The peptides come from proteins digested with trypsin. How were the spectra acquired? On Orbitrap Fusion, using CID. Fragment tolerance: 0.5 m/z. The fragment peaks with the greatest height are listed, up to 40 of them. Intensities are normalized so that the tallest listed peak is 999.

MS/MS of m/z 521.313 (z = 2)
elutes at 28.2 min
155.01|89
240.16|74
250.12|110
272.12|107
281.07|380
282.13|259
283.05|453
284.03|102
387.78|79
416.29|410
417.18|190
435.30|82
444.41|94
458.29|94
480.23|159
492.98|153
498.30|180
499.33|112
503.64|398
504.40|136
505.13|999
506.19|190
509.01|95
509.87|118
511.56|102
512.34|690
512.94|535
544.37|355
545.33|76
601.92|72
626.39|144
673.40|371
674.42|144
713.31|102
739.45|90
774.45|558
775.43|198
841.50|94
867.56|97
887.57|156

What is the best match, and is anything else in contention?
- GPLTEKLQR, probability 0.99

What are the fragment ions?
{"precursor-H2O++": 512.34, "y(6)": 774.45, "y(3)": 416.29, "y(5)": 673.40, "y(4)": 544.37, "y(6) 13C": 775.43, "b(5)": 498.30, "b(5)-H2O": 480.23, "y(7)": 887.57, "y(8)++": 492.98, "y(5) 13C": 674.42, "b(6)": 626.39, "b(3)-H2O": 250.12, "b(8)": 867.56, "y(7)++": 444.41, "b(7)": 739.45, "b(2)": 155.01, "y(7)-H2O++": 435.30, "y(6)++": 387.78, "y(4) 13C": 545.33, "a(3)": 240.16}

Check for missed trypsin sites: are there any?
No cut occurred after K6, so the count is 1.